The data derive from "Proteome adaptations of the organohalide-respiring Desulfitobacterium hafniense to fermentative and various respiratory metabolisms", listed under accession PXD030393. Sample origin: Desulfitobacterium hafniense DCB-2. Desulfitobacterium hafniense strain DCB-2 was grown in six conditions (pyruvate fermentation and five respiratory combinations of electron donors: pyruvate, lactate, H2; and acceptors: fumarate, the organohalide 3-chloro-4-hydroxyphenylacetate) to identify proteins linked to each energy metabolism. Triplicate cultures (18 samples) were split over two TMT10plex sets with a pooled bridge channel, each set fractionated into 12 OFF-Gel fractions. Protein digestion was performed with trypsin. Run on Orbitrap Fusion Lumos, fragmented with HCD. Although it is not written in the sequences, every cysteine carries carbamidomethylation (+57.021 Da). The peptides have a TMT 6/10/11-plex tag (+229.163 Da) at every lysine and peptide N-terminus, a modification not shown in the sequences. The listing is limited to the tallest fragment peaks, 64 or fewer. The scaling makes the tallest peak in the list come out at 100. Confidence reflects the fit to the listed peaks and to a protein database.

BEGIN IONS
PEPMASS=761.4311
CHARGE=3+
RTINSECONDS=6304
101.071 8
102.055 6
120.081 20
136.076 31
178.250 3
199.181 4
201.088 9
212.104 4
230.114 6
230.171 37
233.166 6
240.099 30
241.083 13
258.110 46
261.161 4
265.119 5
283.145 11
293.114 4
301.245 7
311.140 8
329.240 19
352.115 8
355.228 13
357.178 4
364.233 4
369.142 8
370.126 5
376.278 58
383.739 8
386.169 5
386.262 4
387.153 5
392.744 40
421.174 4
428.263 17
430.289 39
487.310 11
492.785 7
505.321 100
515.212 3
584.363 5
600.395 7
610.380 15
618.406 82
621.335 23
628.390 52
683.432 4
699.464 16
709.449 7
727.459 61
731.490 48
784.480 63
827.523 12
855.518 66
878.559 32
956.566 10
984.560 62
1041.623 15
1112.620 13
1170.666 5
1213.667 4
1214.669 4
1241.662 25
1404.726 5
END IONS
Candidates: {"VTPTVGAEQEYFLIEK": 0.99}
Mods: only the fixed ones
Theoretical neutral mass: 2281.2611 Da
Precursor error: +4.5 ppm
Protein's organism: Desulfitobacterium hafniense
Precursor neutral mass: 2281.271 Da
Order not fixed by the main ion series: P3-T4
Assigned peaks:
- 505.321: y2
- 618.406: y3
- 855.518: b7
- 784.480: b6
- 984.560: b8
- 727.459: b5
- 376.278: y1
- 628.390: b4
- 731.490: y4
- 258.110: int(EQ)
- 430.289: b2
- 230.171: tag ion
- 878.559: y5
- 136.076: imm Y
- 240.099: int(EQ-H2O)
- 1241.662: b10
- 120.081: imm F
- 329.240: b1
- 699.464: a5
- 1041.623: y6
- 610.380: b4-H2O
- 1112.620: b9
- 827.523: a7
- 283.145: int(YF-CO)
- 487.310: y2-H2O
- 956.566: a8
- 201.088: int(AE)
- 311.140: int(YF)
- 369.142: int(EQE-H2O)
- 101.071: imm Q
- 301.245: a1
- 600.395: y3-H2O
- 709.449: b5-H2O
- 233.166: int(FL-CO)
- 230.114: int(EQ-CO)
- 102.055: imm E
- 1170.666: y7
- 386.169: int(GAEQ)
- 265.119: int(EY-CO)
- 387.153: int(EQE)
- 1404.726: b11
- 293.114: int(EY)
- 261.161: int(FL)
- 357.178: int(VGAE)
- 421.174: int(QEY)
- 1214.669: a10 isotope
- 1213.667: a10